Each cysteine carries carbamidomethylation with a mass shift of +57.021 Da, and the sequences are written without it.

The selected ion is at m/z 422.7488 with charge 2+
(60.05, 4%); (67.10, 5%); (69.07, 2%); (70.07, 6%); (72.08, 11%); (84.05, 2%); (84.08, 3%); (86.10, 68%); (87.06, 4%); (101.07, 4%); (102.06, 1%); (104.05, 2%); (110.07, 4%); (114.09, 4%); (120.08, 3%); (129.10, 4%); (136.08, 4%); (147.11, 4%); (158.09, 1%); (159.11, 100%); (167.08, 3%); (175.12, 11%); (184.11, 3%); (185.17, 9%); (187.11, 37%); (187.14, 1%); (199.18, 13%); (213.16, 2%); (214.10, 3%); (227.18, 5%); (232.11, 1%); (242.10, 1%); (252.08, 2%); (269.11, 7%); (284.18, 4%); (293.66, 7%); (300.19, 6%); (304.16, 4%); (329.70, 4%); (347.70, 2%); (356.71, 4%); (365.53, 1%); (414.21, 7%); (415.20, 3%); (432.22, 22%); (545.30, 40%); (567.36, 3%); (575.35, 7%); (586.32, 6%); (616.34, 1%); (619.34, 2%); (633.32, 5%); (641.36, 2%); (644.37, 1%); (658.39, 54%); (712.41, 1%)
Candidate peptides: {"SVILQER": 0.99}
Modifications: none | Formula: C36H65N11O12 | Calculated monoisotopic mass: 843.4814 Da | Error: +1.9 ppm | Protein match: SRP54-type proteins GTP-binding domain-containing protein (NEZAVI_LOCUS11677, A0A9P0HJP5) | Position in protein: 35-41 | Species: Nezara viridula | Precursor neutral mass: 843.483 Da | Order taken from the database: S1-V2
Marked peaks: 159.11 a2, 86.10 imm(L/I), 658.39 y5, 545.30 y4, 187.11 b2, 432.22 y3, 199.18 IL-CO internal, 72.08 imm(V), 175.12 y1, 185.17 VI-CO internal, 414.21 y3-H2O, 300.19 b3, 227.18 IL internal, 304.16 y2, 329.70 y5^2+, 60.05 a1, 101.07 imm(Q), 415.20 y3-NH3, 213.16 VI internal, 84.05 imm(E-H2O), 641.36 y5-NH3, 102.06 imm(E), 158.09 y1-NH3

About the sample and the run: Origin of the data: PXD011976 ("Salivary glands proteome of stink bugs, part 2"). Source species: Nezara viridula. Proteins were cut into peptides with trypsin. Spectra were acquired on Q Exactive Plus.